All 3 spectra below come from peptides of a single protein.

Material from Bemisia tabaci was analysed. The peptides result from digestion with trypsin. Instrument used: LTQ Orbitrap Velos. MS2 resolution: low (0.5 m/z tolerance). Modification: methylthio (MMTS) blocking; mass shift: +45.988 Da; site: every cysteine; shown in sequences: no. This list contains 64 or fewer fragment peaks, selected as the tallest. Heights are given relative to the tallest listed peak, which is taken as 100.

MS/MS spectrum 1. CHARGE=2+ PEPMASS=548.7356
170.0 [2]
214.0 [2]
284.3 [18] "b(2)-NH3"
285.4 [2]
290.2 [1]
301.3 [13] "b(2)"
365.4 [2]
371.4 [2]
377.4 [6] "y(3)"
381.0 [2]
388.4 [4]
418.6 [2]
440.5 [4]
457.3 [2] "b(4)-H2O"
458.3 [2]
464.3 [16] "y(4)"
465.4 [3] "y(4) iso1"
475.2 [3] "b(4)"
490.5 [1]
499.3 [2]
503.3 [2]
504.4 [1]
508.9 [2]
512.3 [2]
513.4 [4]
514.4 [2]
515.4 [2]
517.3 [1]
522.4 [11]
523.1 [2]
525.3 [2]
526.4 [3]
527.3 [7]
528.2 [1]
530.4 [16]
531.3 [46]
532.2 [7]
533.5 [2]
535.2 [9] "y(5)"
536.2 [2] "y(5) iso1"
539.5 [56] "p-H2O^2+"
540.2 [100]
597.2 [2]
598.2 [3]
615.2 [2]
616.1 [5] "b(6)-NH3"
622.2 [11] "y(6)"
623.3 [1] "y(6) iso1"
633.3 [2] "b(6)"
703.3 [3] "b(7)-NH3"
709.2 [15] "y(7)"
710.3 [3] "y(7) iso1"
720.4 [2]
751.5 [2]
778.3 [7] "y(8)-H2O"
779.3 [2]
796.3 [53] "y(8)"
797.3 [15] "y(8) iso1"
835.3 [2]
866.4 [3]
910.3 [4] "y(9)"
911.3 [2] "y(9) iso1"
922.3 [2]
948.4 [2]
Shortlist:
  WNSSSASSDR - 99%

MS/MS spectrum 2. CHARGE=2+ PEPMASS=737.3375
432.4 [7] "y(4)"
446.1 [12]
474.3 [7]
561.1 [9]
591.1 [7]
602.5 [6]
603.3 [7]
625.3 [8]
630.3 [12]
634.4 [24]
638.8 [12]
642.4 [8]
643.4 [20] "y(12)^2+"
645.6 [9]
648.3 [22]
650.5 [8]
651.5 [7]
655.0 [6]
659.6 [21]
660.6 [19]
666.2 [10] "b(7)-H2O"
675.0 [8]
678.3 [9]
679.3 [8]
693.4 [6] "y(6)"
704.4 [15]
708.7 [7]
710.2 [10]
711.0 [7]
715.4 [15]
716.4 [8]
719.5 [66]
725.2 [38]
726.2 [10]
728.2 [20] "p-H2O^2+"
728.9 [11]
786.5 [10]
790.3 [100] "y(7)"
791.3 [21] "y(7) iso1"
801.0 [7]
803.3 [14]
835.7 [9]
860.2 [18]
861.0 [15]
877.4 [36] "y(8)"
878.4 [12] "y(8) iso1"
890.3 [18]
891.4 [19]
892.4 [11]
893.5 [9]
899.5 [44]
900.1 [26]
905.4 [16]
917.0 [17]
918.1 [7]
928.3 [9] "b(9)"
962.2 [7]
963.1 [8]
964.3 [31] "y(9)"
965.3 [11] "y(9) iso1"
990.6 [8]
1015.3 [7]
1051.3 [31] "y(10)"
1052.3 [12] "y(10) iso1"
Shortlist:
  TSSFSSSPFNGEAR - 99%

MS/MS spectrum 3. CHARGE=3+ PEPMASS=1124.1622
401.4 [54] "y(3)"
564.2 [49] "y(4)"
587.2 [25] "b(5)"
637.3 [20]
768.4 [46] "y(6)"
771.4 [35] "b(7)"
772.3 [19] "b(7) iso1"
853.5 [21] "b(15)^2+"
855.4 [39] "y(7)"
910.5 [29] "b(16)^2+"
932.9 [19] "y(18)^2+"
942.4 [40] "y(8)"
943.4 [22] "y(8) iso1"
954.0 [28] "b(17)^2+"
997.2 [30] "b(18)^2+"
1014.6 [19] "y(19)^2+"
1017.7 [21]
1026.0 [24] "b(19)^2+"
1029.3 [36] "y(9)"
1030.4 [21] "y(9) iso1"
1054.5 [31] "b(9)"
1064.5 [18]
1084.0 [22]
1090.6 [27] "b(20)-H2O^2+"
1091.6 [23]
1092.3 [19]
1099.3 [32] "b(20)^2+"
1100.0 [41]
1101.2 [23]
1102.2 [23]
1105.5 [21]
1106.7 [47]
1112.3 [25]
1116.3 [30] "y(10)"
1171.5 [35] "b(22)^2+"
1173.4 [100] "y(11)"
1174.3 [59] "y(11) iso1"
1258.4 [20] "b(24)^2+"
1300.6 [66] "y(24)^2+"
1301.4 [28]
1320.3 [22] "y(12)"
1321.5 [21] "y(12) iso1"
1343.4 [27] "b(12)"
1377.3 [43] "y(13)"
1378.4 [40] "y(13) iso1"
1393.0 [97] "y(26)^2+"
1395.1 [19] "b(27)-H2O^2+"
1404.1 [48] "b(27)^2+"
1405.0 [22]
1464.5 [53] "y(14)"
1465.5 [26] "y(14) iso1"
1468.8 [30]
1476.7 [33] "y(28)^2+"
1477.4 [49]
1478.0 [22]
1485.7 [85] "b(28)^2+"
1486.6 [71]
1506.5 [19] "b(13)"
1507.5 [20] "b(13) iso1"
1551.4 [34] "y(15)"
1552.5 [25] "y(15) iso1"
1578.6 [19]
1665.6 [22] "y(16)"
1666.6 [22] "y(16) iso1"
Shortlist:
  FRDPAPSPWSSDYAQNSSGFGSSSSGFYPER - 99%

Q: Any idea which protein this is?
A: tRNA (uracil(54)-C(5))-methyltransferase (BEMITA_LOCUS8888, A0A9P0AEL7).

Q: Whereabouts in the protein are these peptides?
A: WNSSSASSDR (796-805), FRDPAPSPWSSDYAQNSSGFGSSSSGFYPER (806-836), TSSFSSSPFNGEAR (886-899).

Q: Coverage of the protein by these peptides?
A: covered=55; length=947 residues; coverage=6%